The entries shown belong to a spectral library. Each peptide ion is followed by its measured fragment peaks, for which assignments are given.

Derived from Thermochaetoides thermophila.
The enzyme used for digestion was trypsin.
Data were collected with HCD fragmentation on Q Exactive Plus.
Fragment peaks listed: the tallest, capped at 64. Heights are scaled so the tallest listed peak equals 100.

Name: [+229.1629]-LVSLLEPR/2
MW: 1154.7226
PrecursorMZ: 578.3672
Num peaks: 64
102.055 1 Imm-E
110.071 2
112.087 3 Imm-R-NH3
115.086 2
120.080 2
140.082 2
158.092 3 y1-NH3
159.091 1
173.461 2
173.471 7
175.119 13 y1
198.076 6
212.139 2
229.117 2
230.170 21 cleaved tag
232.140 3
248.181 2
254.160 2 y2-H2O
255.144 19 y2-NH3
272.171 100 y2
300.154 2
311.159 2
315.258 8 a1
343.226 3
343.253 17 b1
347.167 2
366.175 2
376.275 11
414.328 1 a2
442.321 11 b2
473.326 3
487.307 2
501.322 6
504.334 10
514.297 2 y4
529.354 12 b3
569.363 3 p-H2O++
572.360 13
585.273 2
614.442 4 a4
619.361 22
624.427 4 b4-H2O
627.380 2 y5
642.438 27 b4
685.442 3
698.358 2
714.413 9 y6
718.429 2
727.524 2 a5
732.444 10
755.521 31 b5
800.470 17
813.481 15 y7
845.426 2
856.570 7 a6
871.507 19
884.564 65 b6
926.566 8
981.596 2
983.595 2
984.588 5
997.603 5
998.602 23
1001.611 22
Chance of being right: 99%

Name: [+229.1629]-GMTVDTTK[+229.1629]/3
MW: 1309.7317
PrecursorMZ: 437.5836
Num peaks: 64
144.065 4
157.097 2
171.076 3
173.128 3
175.108 3
185.092 4
189.087 7 int. DT-CO
195.622 2
199.071 4 int. DT-H2O
215.103 4 int. VD
217.082 3 int. DT
230.161 2 y2-H2O++
230.170 20 cleaved tag
237.141 4
239.165 3 y2++
251.138 5
258.670 4
259.651 3
271.678 11
272.124 2
286.675 4
287.191 10 b1
315.194 3
329.192 4
330.233 10
338.197 4 y4-H2O++
375.272 4
376.275 79 y1
390.237 13 a2
402.255 3
417.227 2
418.232 42 b2
433.297 2
459.313 5 y2-H2O
475.254 15
475.290 3
476.322 2
477.323 59 y2
487.308 2
491.284 23 a3
501.269 32 b3-H2O
503.303 2
507.276 3
518.276 3
519.279 100 b3
521.279 4
542.350 8
546.327 2
560.360 2 y3-H2O
572.341 2
574.321 2
578.371 23 y3
590.353 11 a4
600.337 3 b4-H2O
618.348 18 b4
631.360 2
635.375 2
657.377 4
661.391 2
675.388 15 y4-H2O
693.398 16 y4
720.495 2
733.375 26 b5
816.413 3 b6-H2O
Chance of being right: 99%

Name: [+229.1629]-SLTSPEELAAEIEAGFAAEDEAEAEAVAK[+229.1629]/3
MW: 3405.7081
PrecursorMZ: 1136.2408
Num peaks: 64
120.080 9 Imm-F
144.175 9
173.462 48
173.471 100
230.169 9 cleaved tag
241.910 9
272.122 10 int. AAE
288.227 10
376.275 23 y1
396.674 13
396.704 11
396.734 10
437.238 12
442.464 9
447.311 67 y2
487.255 17
494.452 9
543.796 27
546.382 16 y3
579.314 45
614.836 30
617.417 26 y4
618.365 22 b4
653.365 9
679.355 12
698.928 9
735.900 10
746.460 11 y5
817.496 21 y6
844.465 11 b6
918.235 9
952.504 10
973.504 33 b7
1017.580 10 y8
1044.004 11
1084.637 10
1086.588 26 b8
1095.124 10
1101.890 9
1128.605 10 y9-H2O
1148.610 10
1157.618 26 b9
1167.480 9
1169.777 10
1171.570 9
1228.659 32 b10
1261.641 15 y10
1305.728 13
1331.367 11
1357.702 36 b11
1390.678 13 y11
1412.844 11
1461.724 16 y12
1470.796 13 b12
1518.274 9
1525.954 9
1533.750 13
1598.490 10
1600.809 12
1645.764 9
1715.897 10
1928.790 13
1930.081 16
1931.188 15
Chance of being right: 99%

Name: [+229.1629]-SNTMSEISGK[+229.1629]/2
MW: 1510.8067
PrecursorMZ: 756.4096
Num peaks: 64
110.071 7
149.540 6
149.547 9
149.553 17
149.560 15
149.566 10
149.573 6
173.149 7
173.466 11
175.118 5
230.170 60 cleaved tag
248.180 10
317.201 11 b1
359.211 8
376.274 14 y1
431.245 10 b2
433.296 13 y2
463.307 30
473.326 7
504.296 6 a3
520.328 26 y3
532.292 14 b3
574.301 4
602.297 11
633.412 16 y4
635.335 4 a4
663.332 13 b4
665.367 15
721.369 4
734.395 9
738.896 4
741.903 5
747.404 28 p-H2O++
747.899 51 p-NH3++
748.391 26
749.361 12
762.456 9 y5
764.433 10
848.432 12
849.485 25 y6
851.409 7 a6
879.405 30 b6
911.502 10
980.525 14 y7
992.490 19 b7
1040.537 4
1050.492 25
1079.517 11 b8
1081.570 9 y8
1136.549 6 b9
1137.528 5
1154.573 16
1155.537 6
1195.619 8 y9
1282.646 15
1337.663 5
1338.664 9
1339.676 13
1340.660 7
1353.687 8
1354.683 35
1355.678 43
1356.690 65
1357.689 100
Chance of being right: 99%